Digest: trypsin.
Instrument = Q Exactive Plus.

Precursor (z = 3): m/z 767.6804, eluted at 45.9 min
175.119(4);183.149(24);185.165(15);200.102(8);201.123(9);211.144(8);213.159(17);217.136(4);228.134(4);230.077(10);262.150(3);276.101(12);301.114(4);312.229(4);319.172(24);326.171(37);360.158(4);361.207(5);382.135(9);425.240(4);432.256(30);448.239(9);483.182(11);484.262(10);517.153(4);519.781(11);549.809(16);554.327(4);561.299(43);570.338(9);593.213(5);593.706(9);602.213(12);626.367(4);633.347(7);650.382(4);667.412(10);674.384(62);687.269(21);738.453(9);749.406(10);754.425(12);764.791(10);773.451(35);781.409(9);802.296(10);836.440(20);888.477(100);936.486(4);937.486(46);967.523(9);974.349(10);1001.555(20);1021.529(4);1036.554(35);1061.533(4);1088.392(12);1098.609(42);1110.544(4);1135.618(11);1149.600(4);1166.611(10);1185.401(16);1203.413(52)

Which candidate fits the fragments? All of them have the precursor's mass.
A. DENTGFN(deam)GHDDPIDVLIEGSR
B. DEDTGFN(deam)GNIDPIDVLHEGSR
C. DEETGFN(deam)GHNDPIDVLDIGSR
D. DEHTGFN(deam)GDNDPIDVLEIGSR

(D)
The number of matched b and y ions is 14 for A, 3 for B, 4 for C and 20 for D.

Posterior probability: 0.98
Fragment annotation:
- 175.119: y1
- 183.149: int. PI-CO
- 185.165: int. VL-CO
- 211.144: int. PI
- 213.159: int. VL
- 230.077: int. DN
- 262.150: y2
- 319.172: y3
- 326.171: int. DPI
- 382.135: b3
- 425.240: int. PIDV
- 432.256: y4
- 483.182: b4
- 549.809: y10++
- 561.299: y5
- 593.213: b11-H2O++
- 593.706: b11-NH3++
- 602.213: b11++
- 674.384: y6
- 687.269: b6
- 764.791: b14++
- 773.451: y7
- 802.296: b7
- 888.477: y8
- 974.349: b9
- 1001.555: y9
- 1088.392: b10
- 1098.609: y10
- 1185.401: b11-H2O
- 1203.413: b11